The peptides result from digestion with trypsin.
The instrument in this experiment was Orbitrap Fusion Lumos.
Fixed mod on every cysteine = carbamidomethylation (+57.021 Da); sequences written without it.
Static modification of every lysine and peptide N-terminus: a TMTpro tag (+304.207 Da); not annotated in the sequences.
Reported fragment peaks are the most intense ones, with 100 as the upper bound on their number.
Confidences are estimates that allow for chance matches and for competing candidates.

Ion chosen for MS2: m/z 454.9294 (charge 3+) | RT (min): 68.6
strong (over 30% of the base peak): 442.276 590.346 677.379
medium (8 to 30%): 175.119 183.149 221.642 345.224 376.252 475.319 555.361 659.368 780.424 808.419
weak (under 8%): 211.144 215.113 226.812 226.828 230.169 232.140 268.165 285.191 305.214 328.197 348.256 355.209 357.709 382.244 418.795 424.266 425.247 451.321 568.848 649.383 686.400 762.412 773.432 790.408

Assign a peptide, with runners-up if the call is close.
1. AVDSMIPIGR, 99%

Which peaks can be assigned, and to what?
175.119: y(1); 183.149: IP-CO internal; 211.144: IP internal; 215.113: y(2)-NH3; 221.642: y(4)²⁺; 232.140: y(2); 268.165: PIG internal; 305.214: tag ion; 328.197: y(3)-NH3; 345.224: y(3); 348.256: a(1); 376.252: b(1); 424.266: y(4)-H2O; 425.247: y(4)-NH3; 442.276: y(4); 475.319: b(2); 555.361: y(5); 590.346: b(3); 649.383: a(4); 659.368: b(4)-H2O; 677.379: b(4); 686.400: y(6); 773.432: y(7); 780.424: a(5); 790.408: b(5)-H2O; 808.419: b(5)

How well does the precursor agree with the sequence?
The theoretical value, m/z 454.9293, yields a relative error of +0.2 ppm.

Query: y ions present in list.
y1, y2, y3, y4, y5, y6 and y7.